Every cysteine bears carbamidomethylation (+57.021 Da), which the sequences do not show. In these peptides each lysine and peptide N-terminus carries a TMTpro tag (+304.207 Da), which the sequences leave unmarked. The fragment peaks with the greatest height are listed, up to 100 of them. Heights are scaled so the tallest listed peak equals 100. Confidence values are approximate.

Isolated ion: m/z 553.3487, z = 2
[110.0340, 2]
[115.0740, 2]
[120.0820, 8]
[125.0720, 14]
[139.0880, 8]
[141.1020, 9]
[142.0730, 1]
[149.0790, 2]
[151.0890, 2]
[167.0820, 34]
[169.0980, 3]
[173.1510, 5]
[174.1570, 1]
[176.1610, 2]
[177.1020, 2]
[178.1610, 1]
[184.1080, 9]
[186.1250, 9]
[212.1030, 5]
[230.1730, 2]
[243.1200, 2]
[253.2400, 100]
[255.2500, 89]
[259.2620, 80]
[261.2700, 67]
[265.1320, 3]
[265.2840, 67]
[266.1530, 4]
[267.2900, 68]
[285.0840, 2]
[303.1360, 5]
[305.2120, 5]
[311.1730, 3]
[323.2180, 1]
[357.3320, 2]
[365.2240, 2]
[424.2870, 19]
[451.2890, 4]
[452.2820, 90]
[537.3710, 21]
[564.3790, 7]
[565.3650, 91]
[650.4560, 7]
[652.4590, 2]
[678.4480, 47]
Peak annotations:
452.2820 → b1
565.3650 → b2
678.4480 → b3
424.2870 → a1
537.3710 → a2
650.4560 → a3
311.1730 → int. PNV
120.0820 → Imm-F
305.2120 → intact tag
Likeliest peptide: FIIPNVV, probability 70%

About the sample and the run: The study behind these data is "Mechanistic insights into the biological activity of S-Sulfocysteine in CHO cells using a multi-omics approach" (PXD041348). The sample is from Cricetulus griseus. Sample details: run type: fraction series; strain: CHO-K1 GS; material: cells; extract: tryptic peptides, high pH reversed-phase fraction; fraction: fraction 4. Digest: trypsin. The mass spectrometer was timsTOF Pro.